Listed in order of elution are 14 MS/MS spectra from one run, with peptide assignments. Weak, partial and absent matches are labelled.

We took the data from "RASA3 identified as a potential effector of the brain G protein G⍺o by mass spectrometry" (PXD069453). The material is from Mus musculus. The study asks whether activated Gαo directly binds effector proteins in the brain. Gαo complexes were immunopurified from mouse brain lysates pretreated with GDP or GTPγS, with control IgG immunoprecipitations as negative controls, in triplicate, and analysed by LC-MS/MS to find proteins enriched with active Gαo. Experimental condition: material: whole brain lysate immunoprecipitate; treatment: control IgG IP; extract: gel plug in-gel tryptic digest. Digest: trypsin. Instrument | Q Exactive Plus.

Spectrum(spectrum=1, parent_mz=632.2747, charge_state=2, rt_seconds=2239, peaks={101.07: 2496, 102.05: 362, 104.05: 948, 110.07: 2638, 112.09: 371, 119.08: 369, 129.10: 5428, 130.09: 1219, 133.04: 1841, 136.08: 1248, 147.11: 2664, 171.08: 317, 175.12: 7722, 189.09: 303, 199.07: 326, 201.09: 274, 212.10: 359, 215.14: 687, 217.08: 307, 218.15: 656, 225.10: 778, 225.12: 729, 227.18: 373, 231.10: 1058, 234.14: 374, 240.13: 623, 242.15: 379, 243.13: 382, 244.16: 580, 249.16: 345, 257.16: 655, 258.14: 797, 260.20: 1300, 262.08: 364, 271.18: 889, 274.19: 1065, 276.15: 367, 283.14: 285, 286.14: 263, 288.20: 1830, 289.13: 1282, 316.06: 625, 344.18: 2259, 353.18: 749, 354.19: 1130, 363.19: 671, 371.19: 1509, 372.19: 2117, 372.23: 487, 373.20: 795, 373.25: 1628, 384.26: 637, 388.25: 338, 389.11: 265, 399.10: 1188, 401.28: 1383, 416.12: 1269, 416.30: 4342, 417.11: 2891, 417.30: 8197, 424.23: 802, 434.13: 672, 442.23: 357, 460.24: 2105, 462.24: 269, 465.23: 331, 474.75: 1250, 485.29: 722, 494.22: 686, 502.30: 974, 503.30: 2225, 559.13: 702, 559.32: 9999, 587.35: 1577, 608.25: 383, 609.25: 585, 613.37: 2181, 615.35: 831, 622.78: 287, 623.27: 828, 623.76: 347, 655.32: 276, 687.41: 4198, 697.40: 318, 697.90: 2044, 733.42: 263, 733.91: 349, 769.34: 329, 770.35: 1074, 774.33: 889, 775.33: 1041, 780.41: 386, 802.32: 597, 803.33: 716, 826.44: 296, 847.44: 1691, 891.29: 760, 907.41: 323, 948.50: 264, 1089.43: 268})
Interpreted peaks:
102.05  imm E
112.09  imm R-NH3
133.04  imm C(cam)
175.12  y(1)
257.16  y(2)-NH3
274.19  y(2)
286.14  int GEV
316.06  b(3)
373.25  y(3)
389.11  a(4)
399.10  b(4)-H2O
417.11  b(4)
424.23  y(7) 2+
434.13  int GDTC[Carbamidomethyl]
474.75  y(8) 2+
502.30  y(4)
559.13  b(5)-H2O
559.32  y(5)
623.27  precursor-H2O 2+
623.76  precursor-NH3 2+
687.41  y(6)
847.44  y(7)
891.29  b(8)
1089.43  b(10)
Peptide matches: {"C[Pyro-carbamidomethyl]GDTC[Carbamidomethyl]KGEVVR": "moderate, 70%"}
Precursor neutral mass: 1262.535 Da

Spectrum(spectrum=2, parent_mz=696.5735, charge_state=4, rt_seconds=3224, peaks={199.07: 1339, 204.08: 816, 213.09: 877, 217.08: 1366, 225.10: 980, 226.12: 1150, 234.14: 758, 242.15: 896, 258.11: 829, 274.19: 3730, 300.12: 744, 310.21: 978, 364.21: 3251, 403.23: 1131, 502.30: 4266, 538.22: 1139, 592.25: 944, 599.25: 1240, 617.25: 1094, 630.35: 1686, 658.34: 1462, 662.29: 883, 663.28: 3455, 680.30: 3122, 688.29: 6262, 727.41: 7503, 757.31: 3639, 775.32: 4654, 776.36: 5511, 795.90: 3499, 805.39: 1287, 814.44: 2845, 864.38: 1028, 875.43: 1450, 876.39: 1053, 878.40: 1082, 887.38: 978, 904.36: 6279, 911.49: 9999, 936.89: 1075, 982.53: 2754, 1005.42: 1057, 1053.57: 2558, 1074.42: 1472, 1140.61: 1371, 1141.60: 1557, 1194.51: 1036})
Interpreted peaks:
199.07  int ES-H2O
217.08  int ES
225.10  int HS
226.12  int PQ
274.19  y(2)
300.12  b(5)-H2O 2+
364.21  y(6) 2+
403.23  y(3)
502.30  y(4)
538.22  int PSEHS
599.25  b(5)-H2O
617.25  b(5)
630.35  y(5)
688.29  b(6)
727.41  y(6)
757.31  b(7)-H2O
775.32  b(7)
795.90  y(15) 2+
814.44  y(7)
904.36  b(8)
911.49  y(8)
936.89  b(18) 2+
982.53  y(9)
1005.42  b(9)
1053.57  y(10)
1074.42  b(10)-H2O
1140.61  y(11)
Peptide matches: {"[Acetyl]-SRDESASETSTPSEHSAAPSPQVEVR": "high, 90%"}
Bond coverage: 16 of 25; Precursor neutral mass: 2782.265 Da

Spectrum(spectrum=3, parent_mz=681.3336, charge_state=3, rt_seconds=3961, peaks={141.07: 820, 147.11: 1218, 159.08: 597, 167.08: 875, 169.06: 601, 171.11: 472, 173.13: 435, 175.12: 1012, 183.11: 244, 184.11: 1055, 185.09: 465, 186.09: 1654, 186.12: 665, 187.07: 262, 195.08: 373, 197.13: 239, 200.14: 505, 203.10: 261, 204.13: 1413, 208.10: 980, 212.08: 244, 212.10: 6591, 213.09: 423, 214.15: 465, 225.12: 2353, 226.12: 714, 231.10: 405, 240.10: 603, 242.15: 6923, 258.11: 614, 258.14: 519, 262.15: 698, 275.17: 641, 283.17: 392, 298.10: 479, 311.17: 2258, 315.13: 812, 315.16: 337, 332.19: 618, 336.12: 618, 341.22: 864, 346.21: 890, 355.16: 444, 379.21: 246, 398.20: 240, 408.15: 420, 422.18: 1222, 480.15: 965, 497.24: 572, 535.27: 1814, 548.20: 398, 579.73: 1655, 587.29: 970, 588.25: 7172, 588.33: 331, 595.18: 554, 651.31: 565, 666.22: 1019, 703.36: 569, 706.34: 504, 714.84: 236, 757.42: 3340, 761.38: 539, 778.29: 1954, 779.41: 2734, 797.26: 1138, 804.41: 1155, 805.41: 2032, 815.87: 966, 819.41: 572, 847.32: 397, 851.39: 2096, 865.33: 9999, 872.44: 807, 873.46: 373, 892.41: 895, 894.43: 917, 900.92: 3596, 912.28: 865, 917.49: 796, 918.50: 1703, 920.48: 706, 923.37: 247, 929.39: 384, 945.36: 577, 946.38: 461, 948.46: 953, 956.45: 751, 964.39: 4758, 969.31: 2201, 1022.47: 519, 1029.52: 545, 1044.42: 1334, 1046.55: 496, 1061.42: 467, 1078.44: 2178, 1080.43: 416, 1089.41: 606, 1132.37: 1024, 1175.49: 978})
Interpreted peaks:
147.11  y(1)
186.12  y(2)-H2O
204.13  y(2)
214.15  a(2)
225.12  b(2)-NH3
242.15  b(2)
258.14  int VAS
315.16  y(3)-NH3
332.19  y(3)
336.12  int D[Cation:Na]PT
341.22  b(3)
379.21  y(7) 2+
714.84  y(12) 2+
757.42  y(7)
815.87  y(14) 2+
851.39  y(15) 2+
892.41  y(16)-NH3 2+
894.43  y(8)
900.92  y(16) 2+
Peptide matches: {"LQVASDENYKDPTNLQGK plus a sodium ion in place of a proton (+21.982 Da), site not determined": "high, 90%"}
Precursor neutral mass: 2040.979 Da

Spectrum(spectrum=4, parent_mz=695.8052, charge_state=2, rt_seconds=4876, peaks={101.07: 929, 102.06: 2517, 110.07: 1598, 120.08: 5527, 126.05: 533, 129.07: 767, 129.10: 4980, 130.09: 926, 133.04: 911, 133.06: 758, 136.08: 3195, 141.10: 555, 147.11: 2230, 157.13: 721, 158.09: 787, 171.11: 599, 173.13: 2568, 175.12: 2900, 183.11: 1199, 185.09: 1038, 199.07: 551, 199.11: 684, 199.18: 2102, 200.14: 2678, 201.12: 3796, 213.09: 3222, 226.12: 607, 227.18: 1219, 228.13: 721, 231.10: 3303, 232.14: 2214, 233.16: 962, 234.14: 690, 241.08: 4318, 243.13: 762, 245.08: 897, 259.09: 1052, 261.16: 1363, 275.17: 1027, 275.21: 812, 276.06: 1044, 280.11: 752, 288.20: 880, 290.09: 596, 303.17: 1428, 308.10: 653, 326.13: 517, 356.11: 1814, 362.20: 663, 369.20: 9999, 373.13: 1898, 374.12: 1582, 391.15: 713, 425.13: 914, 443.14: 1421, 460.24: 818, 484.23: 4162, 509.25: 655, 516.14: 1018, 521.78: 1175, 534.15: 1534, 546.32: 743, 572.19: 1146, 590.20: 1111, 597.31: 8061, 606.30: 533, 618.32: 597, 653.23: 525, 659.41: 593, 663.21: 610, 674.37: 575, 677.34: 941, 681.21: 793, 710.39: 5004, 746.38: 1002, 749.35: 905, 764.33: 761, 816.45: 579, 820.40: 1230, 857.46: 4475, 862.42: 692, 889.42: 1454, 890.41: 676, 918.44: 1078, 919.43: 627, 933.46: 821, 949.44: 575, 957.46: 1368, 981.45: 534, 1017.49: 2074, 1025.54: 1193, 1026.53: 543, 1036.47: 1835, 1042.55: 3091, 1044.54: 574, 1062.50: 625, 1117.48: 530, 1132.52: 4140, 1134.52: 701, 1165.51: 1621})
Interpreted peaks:
102.06  a(1)
110.07  imm H
120.08  imm F
133.04  imm C(cam)
158.09  y(1)-NH3
175.12  y(1)
199.18  int IL-CO
227.18  int IL
231.10  a(2)
232.14  y(2)
233.16  int FI-CO
241.08  b(2)-H2O
245.08  int ED
259.09  b(2)
261.16  int FI
276.06  int DC[Carbamidomethyl]
280.11  int C[Carbamidomethyl]F-CO
308.10  int C[Carbamidomethyl]F
356.11  b(3)-H2O
369.20  y(3)
374.12  b(3)
484.23  y(4)
509.25  y(8) 2+
516.14  b(4)-H2O
534.15  b(4)
597.31  y(5)
663.21  b(5)-H2O
681.21  b(5)
710.39  y(6)
857.46  y(7)
1017.49  y(8)
1132.52  y(9)
Peptide matches: {"[Acetyl]-SEDC[Carbamidomethyl]FILDHGR": "high, 85%"}
Bond coverage: 9 of 10; Precursor neutral mass: 1389.596 Da

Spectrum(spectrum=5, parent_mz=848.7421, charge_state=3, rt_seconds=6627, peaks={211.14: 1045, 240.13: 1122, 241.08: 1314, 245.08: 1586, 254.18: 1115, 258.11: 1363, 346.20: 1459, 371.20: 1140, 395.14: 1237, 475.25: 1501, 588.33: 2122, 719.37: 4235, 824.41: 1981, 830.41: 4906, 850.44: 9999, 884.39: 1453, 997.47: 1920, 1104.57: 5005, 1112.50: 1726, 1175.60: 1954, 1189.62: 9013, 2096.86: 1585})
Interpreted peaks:
240.13  b(4)-H2O 2+
245.08  int DE
254.18  b(2)
258.11  int QE
346.20  y(3)
475.25  y(4)
588.33  y(5)
719.37  y(6)
830.41  y(7)-NH3
884.39  b(7)
997.47  b(8)
1104.57  y(10)
1112.50  b(9)
1175.60  y(11)
Peptide matches: {"[Delta:H(2)C(2)]-VKDQEEELDEQAGSIQMLEQAK": "very low, 30%"}
Precursor neutral mass: 2543.204 Da

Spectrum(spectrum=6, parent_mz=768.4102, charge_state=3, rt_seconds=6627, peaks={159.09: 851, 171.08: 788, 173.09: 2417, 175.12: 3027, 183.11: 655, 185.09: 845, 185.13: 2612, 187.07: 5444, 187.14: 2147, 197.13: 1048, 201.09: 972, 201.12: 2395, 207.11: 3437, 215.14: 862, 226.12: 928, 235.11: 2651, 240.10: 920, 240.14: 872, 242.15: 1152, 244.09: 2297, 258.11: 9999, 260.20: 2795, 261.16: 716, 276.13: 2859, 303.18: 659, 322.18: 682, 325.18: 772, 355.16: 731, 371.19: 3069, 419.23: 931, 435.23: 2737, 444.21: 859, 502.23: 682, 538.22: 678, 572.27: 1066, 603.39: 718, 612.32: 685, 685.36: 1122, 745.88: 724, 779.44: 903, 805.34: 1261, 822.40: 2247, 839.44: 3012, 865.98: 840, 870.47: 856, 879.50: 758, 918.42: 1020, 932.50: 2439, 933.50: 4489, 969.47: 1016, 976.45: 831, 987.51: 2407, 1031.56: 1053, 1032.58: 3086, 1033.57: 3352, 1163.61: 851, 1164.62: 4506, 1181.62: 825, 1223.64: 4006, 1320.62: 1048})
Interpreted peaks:
173.09  a(2)
187.14  y(3) 2+
201.09  b(2)
260.20  y(2)
444.21  b(4)
572.27  b(5)
685.36  b(6)
865.98  y(14) 2+
987.51  y(16) 2+
Peptide matches: {"AEKDQLQLSC[Carbamidomethyl]TELRQELLK picked at isotope +1": "moderate, 80%"}
Precursor neutral mass: 2302.209 Da (M+1 peak)

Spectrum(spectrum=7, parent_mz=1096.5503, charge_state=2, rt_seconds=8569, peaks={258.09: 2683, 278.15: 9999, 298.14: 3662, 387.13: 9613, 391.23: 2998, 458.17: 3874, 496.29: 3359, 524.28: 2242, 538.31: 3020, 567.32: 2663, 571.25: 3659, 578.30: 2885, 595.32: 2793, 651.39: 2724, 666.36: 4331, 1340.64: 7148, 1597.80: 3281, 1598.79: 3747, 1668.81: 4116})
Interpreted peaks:
278.15  y(2)
391.23  y(3)
496.29  a(5)
524.28  b(5)
538.31  y(4)
567.32  a(6)
578.30  b(6)-NH3
595.32  b(6)
651.39  y(5)
666.36  b(7)
1340.64  y(12)
1597.80  y(15)
1598.79  y(15) M+1
1668.81  y(16)
Peptide matches: {"KN[Ammonia-loss]GQLAASVETAGDSELFLMK": "very low, 30%", "KNGQ[Ammonia-loss]LAASVETAGDSELFLMK": "very low, 5%"}
Precursor neutral mass: 2191.086 Da

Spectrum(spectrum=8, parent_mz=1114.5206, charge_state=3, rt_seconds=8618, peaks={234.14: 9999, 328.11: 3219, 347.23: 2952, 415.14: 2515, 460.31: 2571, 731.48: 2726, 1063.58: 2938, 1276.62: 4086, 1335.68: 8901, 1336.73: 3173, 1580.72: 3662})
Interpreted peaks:
234.14  y(2)
347.23  y(3)
460.31  y(4)
Peptide matches: {"EALHTTGYEM[Oxidation]SFN[Deamidated]GSPRSHYLADSDPLISK picked at isotope +1": "low, 55%"}
Precursor neutral mass: 3340.540 Da (M+1 peak)

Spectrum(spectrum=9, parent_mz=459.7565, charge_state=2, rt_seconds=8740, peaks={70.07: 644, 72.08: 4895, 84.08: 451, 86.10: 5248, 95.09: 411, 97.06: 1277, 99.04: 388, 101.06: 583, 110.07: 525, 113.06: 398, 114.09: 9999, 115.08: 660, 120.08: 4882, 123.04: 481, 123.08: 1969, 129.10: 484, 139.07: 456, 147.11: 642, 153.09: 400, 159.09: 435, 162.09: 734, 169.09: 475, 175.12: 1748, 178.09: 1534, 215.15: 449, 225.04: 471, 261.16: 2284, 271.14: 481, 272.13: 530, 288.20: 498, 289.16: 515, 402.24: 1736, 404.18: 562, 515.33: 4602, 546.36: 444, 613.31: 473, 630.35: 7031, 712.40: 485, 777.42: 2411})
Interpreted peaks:
72.08  imm V
86.10  imm L/I
114.09  a(1)
120.08  imm F
175.12  y(1)
261.16  a(2)
271.14  b(2)-H2O
272.13  y(2)-NH3
289.16  b(2)
402.24  y(3)
404.18  b(3)
515.33  y(4)
630.35  b(5)
777.42  y(6)
Peptide matches: {"[Acetyl]-VFDLLNR": "high, 90%"}
Bond coverage: 6 of 6; Precursor neutral mass: 917.498 Da

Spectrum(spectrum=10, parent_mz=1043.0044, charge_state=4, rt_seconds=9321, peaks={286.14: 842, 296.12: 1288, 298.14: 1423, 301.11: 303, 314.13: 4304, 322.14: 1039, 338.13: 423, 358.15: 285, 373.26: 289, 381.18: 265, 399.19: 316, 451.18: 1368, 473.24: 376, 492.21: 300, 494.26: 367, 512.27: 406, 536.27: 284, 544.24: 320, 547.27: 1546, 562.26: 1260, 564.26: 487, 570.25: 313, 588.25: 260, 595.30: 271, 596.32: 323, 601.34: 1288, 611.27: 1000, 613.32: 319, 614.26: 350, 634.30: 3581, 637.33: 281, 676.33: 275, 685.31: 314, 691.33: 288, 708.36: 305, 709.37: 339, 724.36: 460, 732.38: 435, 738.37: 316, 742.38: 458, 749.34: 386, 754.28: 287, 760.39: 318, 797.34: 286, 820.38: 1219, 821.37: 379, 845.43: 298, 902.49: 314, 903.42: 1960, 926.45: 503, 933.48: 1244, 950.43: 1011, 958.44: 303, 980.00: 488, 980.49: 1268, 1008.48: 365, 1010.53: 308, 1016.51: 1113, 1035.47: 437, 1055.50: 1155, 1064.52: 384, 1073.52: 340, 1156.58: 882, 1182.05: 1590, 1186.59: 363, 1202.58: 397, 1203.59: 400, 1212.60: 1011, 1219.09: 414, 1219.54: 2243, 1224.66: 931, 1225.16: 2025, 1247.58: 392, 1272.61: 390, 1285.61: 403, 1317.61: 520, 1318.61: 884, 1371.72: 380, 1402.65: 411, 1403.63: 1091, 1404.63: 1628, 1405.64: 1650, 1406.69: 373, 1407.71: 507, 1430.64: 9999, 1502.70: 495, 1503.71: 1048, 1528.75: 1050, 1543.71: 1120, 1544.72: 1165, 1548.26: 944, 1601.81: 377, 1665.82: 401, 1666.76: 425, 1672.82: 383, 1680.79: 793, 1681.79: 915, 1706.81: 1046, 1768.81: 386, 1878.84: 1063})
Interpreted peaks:
286.14  a(3)
296.12  b(3)-H2O
298.14  int PEA
314.13  b(3)
399.19  int PEAT
473.24  int PFLD
512.27  int PEATL
547.27  y(5)
570.25  int PETNQ
601.34  int PFLDK
611.27  b(6)
613.32  int PEATLT
634.30  y(6)
732.38  int PFLDKM
749.34  y(7)
820.38  y(8)
926.45  b(9)
1035.47  y(10)
1055.50  b(10)-H2O
1073.52  b(10)
1182.05  y(22) 2+
1219.54  y(12)
1247.58  y(23) 2+
1430.64  y(14)
1543.71  y(15)
1544.72  y(15) M+1
1665.82  b(30)-NH3 2+
1680.79  y(16)
1681.79  y(16) M+1
Peptide matches: {"SPEPEATLTFPFLDKMPETNQLHLPNPSSQADSPSSEK picked at isotope +2": "high, 90%"}
Bond coverage: 15 of 37; Precursor neutral mass: 4167.988 Da (M+2 peak)

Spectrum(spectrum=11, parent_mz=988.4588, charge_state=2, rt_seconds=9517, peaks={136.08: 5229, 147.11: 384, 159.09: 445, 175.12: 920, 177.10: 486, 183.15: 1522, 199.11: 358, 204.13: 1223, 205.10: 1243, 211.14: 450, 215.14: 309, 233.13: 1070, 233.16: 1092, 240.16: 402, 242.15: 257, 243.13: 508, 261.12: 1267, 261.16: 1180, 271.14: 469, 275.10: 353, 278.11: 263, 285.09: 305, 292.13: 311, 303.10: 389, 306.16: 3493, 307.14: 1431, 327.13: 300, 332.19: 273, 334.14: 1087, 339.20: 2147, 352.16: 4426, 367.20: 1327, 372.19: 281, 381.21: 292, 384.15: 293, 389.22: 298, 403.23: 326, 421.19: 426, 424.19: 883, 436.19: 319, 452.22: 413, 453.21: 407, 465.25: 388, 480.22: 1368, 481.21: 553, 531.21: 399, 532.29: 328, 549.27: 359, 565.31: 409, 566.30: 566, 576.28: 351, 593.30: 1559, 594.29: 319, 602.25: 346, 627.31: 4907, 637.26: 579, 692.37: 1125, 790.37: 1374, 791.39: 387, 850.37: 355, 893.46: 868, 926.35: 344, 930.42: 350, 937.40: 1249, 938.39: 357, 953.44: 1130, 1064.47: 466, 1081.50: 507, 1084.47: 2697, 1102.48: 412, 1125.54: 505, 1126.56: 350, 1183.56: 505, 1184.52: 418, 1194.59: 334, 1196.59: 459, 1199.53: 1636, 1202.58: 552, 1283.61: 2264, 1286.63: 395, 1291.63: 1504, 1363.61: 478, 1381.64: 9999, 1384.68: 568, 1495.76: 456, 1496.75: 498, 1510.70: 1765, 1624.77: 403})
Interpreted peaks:
175.12  y(1)
177.10  a(2)
205.10  b(2)
306.16  y(2)
352.16  b(3)
421.19  y(3)
465.25  b(4)
566.30  a(5)
576.28  b(5)-H2O
594.29  b(5)
637.26  y(5)
850.37  y(7)
937.40  y(8)
1084.47  y(9)
1183.56  y(10)
1381.64  y(12)
1510.70  y(13)
Peptide matches: {"GFFIEPTVFSNVTDDMR picked at isotope +1": "high, 90%"}
Bond coverage: 12 of 16; Precursor neutral mass: 1974.903 Da (M+1 peak)

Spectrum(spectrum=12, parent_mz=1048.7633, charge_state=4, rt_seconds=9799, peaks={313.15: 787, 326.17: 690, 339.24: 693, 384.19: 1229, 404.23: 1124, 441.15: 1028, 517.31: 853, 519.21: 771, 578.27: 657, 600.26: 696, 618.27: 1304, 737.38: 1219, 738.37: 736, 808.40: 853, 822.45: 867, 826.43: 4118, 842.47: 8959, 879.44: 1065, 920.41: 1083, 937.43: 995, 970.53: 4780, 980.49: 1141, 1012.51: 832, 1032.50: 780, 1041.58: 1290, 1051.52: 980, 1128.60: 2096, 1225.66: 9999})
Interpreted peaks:
313.15  int PSAG
326.17  int PVE
339.24  int PLK
384.19  int PSAGA
404.23  y(3)
517.31  y(4)
519.21  b(5)
600.26  b(6)-H2O
618.27  b(6)
808.40  y(23) 3+
842.47  y(7)
937.43  b(9)
970.53  y(9)
1032.50  b(10)-H2O
1041.58  y(10)
1128.60  y(11)
1225.66  y(12)
Peptide matches: {"NTTSDVYGVLC[Carbamidomethyl]ELTQSGEWPLKEESAAPSAGAPVEIWAK picked at isotope +1": "high, 90%"}
Bond coverage: 11 of 38; Precursor neutral mass: 4191.024 Da (M+1 peak)

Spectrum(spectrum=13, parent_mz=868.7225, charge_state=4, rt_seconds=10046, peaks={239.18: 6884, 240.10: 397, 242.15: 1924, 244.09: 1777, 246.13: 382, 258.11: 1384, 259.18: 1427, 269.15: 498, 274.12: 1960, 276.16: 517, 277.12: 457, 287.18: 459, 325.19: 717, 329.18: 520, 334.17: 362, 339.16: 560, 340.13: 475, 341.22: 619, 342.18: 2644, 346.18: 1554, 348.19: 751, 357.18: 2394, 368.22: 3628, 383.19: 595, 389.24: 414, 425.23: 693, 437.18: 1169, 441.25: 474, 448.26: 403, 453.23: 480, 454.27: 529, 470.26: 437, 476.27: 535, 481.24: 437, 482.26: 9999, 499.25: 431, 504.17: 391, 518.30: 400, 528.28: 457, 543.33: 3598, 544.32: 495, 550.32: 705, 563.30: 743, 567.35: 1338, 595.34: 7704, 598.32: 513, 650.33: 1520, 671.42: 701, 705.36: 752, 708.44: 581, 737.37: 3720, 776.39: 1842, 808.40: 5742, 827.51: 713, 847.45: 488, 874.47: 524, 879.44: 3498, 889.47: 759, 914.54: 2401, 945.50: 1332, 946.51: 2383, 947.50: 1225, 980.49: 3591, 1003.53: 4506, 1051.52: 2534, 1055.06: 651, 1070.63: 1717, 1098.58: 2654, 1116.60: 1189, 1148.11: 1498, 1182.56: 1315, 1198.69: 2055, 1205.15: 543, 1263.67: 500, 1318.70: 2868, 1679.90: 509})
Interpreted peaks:
239.18  b(2)
339.16  int LEN-H2O
341.22  int NIL
342.18  int PMI
357.18  int LEN
368.22  b(3)
441.25  int PMIV
454.27  a(4)
470.26  int LENI
481.24  int HETI
482.26  b(4)
528.28  int PMIVS
543.33  y(5)
567.35  a(5)
595.34  b(5)
671.42  y(6)
708.44  b(6)
827.51  y(8)
914.54  y(9)
1055.06  y(20) 2+
1070.63  y(11)
1098.58  y(21) 2+
1148.11  y(22) 2+
1198.69  y(12)
1318.70  y(25) 2+
Peptide matches: {"[Delta:H(2)C(2)]-VLENILQPMIVSGMLEHETIQGVSGVKPTGLR": "low, 40%"}
Precursor neutral mass: 3470.861 Da

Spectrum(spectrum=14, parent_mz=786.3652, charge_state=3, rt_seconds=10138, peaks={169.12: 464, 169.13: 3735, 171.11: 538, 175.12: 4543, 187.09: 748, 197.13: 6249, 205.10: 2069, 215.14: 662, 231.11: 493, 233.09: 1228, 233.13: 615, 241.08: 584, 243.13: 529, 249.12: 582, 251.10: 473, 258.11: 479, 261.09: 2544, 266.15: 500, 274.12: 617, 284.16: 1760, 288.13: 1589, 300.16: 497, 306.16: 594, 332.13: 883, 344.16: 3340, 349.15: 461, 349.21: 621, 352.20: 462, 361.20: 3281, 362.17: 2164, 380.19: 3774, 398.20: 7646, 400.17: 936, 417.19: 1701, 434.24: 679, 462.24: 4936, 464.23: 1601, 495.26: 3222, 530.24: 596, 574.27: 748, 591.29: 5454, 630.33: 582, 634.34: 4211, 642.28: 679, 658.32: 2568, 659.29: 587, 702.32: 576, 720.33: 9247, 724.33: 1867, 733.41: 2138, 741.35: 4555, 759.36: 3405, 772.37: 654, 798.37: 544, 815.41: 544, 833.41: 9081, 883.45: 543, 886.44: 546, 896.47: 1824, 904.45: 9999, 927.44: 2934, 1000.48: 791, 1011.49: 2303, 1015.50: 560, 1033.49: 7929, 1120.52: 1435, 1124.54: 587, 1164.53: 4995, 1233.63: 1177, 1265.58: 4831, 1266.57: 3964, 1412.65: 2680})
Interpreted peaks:
169.13  a(2)
175.12  y(1)
197.13  b(2)
205.10  int TM-CO
215.14  int LE-CO
231.11  int FT-H2O
233.09  int TM
243.13  int LE
249.12  int FT
261.09  int ME
266.15  b(3)-H2O
284.16  b(3)
288.13  int TW
332.13  int MEA
361.20  y(2)
362.17  int PYT
380.19  b(4)-H2O
398.20  b(4)
462.24  y(3)
495.26  b(5)
591.29  y(4)
630.33  a(6)
658.32  b(6)
702.32  y(5)-H2O
720.33  y(5)
741.35  b(7)-H2O
759.36  b(7)
815.41  y(6)-H2O
833.41  y(6)
886.44  y(7)-H2O
904.45  y(7)
927.44  b(8)-H2O
1033.49  y(8)
1164.53  y(9)
1265.58  y(10)
1412.65  y(11)
Peptide matches: {"[Delta:H(2)C(2)]-VASNPYTWFTMEALEETWR": "high, 85%"}
Bond coverage: 17 of 18; Precursor neutral mass: 2356.074 Da